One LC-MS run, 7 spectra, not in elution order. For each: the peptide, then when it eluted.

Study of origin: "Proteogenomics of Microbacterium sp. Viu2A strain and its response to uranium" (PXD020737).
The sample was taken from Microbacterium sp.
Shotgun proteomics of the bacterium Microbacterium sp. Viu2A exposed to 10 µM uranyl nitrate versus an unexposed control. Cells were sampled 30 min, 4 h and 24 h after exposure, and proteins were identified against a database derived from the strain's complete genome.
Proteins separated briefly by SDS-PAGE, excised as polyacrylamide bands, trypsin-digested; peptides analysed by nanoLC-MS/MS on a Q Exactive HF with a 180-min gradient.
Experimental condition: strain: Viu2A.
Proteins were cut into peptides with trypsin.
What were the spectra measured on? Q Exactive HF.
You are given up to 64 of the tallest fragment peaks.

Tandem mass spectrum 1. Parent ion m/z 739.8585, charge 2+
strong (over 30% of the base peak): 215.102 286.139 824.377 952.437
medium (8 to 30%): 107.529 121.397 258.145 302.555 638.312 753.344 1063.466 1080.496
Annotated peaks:
m/z 638.312: y5
m/z 753.344: y6
m/z 824.377: y7
m/z 952.437: y9
m/z 1080.496: y10
m/z 215.102: b2
m/z 286.139: b3
m/z 1063.466: y10-NH3
m/z 258.145: a3
Assignment: VDALQGAADAYQEK
P(correct): 99%
Other contenders: n/a
RT (min): 56.5

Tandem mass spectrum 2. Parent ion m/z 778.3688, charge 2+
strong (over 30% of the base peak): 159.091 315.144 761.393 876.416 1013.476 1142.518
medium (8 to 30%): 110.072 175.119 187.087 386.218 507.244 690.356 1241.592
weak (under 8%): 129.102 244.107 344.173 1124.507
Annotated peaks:
m/z 175.119: y1
m/z 690.356: y5
m/z 761.393: y6
m/z 876.416: y7
m/z 1013.476: y8
m/z 507.244: y8²⁺
m/z 1142.518: y9
m/z 1241.592: y10
m/z 315.144: b3
m/z 344.173: y2-NH3
m/z 1124.507: y9-H2O
m/z 244.107: int. GW
m/z 110.072: imm H
m/z 159.091: imm W
Assignment: AGWVEHDASEIWR
P(correct): 99%
Other contenders: n/a
RT (min): 73.5

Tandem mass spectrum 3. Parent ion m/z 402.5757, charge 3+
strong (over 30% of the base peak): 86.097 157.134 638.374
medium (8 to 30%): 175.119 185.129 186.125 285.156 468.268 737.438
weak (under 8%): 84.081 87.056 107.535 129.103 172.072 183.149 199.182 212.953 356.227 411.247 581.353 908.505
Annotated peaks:
m/z 175.119: y1
m/z 411.247: y3
m/z 468.268: y4
m/z 581.353: y5
m/z 638.374: y6
m/z 737.438: y7
m/z 908.505: y9
m/z 185.129: b2
m/z 157.134: a2
m/z 172.072: int. GN
m/z 285.156: int. LGN
m/z 86.097: imm L/I
m/z 87.056: imm N
Assignment: ALLGNVGLGHVR
P(correct): 99%
Other contenders: n/a
RT (min): 59.4

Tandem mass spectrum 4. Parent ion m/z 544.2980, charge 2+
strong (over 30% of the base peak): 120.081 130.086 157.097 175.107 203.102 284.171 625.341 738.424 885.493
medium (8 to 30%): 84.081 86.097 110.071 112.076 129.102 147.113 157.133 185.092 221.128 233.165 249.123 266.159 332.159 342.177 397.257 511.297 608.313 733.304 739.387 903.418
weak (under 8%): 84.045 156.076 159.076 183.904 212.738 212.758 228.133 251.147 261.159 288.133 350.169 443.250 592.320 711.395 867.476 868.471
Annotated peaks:
m/z 147.113: y1
m/z 284.171: y2
m/z 397.257: y3
m/z 511.297: y4
m/z 625.341: y5
m/z 738.424: y6
m/z 885.493: y7
m/z 443.250: y7²⁺
m/z 203.102: b2
m/z 350.169: b3
m/z 129.102: y1-H2O
m/z 130.086: y1-NH3
m/z 266.159: y2-H2O
m/z 608.313: y5-NH3
m/z 868.471: y7-NH3
m/z 185.092: b2-H2O
m/z 332.159: b3-H2O
m/z 175.107: a2
m/z 221.128: int. TF-CO
m/z 228.133: int. LN
m/z 233.165: int. FL-CO
m/z 249.123: int. TF
m/z 261.159: int. FL
m/z 342.177: int. LNN
m/z 84.081: imm K-NH3
m/z 86.097: imm L/I
m/z 110.071: imm H
m/z 120.081: imm F
Assignment: TTFLNNLHK
P(correct): 99%
Other contenders: n/a
RT (min): 42.2

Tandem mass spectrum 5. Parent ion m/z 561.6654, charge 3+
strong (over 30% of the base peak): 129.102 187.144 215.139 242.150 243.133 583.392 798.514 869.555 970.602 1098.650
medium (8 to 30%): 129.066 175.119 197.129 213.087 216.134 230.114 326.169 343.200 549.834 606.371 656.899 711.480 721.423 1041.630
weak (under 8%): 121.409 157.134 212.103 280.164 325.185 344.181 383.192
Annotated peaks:
m/z 175.119: y1
m/z 583.392: y5
m/z 711.480: y6
m/z 798.514: y7
m/z 869.555: y8
m/z 970.602: y9
m/z 1041.630: y10
m/z 1098.650: y11
m/z 549.834: y11²⁺
m/z 606.371: y12²⁺
m/z 656.899: y13²⁺
m/z 721.423: y14²⁺
m/z 129.066: b2
m/z 242.150: b3
m/z 187.144: int. TL-CO
m/z 197.129: int. TL-H2O
m/z 212.103: int. GAT-H2O
m/z 215.139: int. TL
m/z 216.134: int. SK
m/z 230.114: int. GAT
m/z 243.133: int. LE
m/z 326.169: int. LET-H2O
m/z 343.200: int. TLGA
m/z 344.181: int. LET
Assignment: GALETLGATASKPLVVR
P(correct): 99%
Other contenders: n/a
RT (min): 71.3

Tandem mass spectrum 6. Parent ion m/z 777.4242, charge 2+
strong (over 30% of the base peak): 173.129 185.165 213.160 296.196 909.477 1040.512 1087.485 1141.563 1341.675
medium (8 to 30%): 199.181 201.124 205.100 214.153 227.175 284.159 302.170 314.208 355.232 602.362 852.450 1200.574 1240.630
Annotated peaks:
m/z 602.362: y6
m/z 852.450: y8
m/z 909.477: y9
m/z 1040.512: y10
m/z 1141.563: y11
m/z 1240.630: y12
m/z 1341.675: y13
m/z 213.160: b2
m/z 314.208: b3
m/z 296.196: b3-H2O
m/z 185.165: a2
m/z 173.129: int. VT-CO
m/z 201.124: int. VT
m/z 284.159: int. TVT-H2O
m/z 302.170: int. TVT
Assignment: LVTVTMGSYGIGVTR
P(correct): 99%
Other contenders: n/a
RT (min): 85.7

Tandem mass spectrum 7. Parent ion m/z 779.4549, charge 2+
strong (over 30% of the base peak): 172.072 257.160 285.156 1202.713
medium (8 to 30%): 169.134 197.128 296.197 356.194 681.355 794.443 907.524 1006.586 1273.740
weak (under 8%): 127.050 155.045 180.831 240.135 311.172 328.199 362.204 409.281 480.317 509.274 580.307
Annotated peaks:
m/z 362.204: y3
m/z 509.274: y4
m/z 580.307: y5
m/z 681.355: y6
m/z 794.443: y7
m/z 907.524: y8
m/z 1006.586: y9
m/z 1202.713: y11
m/z 1273.740: y12
m/z 172.072: b2
m/z 285.156: b3
m/z 356.194: b4
m/z 155.045: b2-NH3
m/z 257.160: a3
m/z 328.199: a4
m/z 169.134: int. PV-CO
m/z 197.128: int. PV
m/z 296.197: int. PVV
m/z 409.281: int. PVVL
Assignment: GNIAPVVLLTAFSQK
P(correct): 99%
Other contenders: n/a
RT (min): 114.8